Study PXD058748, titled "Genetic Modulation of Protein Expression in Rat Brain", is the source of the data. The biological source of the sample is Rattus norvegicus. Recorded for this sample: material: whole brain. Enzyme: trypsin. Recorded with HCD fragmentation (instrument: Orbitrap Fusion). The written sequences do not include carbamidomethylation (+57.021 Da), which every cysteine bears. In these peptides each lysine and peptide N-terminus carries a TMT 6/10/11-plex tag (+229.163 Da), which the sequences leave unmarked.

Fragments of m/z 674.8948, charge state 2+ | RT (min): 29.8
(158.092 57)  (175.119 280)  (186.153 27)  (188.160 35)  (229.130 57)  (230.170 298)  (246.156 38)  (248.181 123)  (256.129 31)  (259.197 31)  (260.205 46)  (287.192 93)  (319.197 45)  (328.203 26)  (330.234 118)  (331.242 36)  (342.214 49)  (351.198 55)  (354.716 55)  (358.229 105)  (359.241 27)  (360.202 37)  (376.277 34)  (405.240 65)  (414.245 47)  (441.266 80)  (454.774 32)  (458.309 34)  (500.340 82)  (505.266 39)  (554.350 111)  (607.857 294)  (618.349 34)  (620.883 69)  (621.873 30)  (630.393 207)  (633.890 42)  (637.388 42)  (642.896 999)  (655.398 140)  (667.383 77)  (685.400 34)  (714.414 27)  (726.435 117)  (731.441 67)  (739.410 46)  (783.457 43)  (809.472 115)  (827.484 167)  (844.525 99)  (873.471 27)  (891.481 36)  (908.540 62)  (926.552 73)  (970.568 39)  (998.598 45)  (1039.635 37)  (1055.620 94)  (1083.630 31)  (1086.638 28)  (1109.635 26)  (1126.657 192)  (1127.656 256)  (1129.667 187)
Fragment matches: 175.119 [y1+ +R], 246.156 [y2+ +A], 359.241 [y3+ +L], 458.309 [y4+ +V], 630.393 [y6+ +AT], 731.441 [y7+ +T], 844.525 [y8+ +L], 287.192 [b1+ +G], 358.229 [b2+ +A], 505.266 [b3+ +M(ox)], 618.349 [b4+ +L], 891.481 [b7+ +TAT], 158.092 [y1-NH3+], 229.130 [y2-NH3+], 342.214 [y3-NH3+], 714.414 [y7-NH3+], 998.598 [y10-CH4SO+], 441.266 [b3-CH4SO+], 554.350 [b4-CH4SO+], 655.398 [b5-CH4SO+], 726.435 [b6-CH4SO+], 827.484 [b7-CH4SO+], 873.471 [b7-H2O+], 926.552 [b8-CH4SO+], 1039.635 [b9-CH4SO+], 259.197 [a1+], 330.234 [a2+], 642.896 [precursor-CH4SO++], 230.170 [intact tag]
Assignment: GAM(ox)LTATVLAR [secure]
Mods: oxidation on M3 | Chemical formula: C55[13C]4H106N15[15N]O17S | Theoretical neutral mass: 1347.7747 Da | Mass error: +0.2 ppm | Share of listed intensity explained: 58% | Bonds covered: 9 of 10 | Protein match: Intercellular adhesion molecule 5 (Icam5, D4A435) | Location: 178-188 | Measured neutral mass: 1347.775 Da | Residues the ladder does not order: A6-T7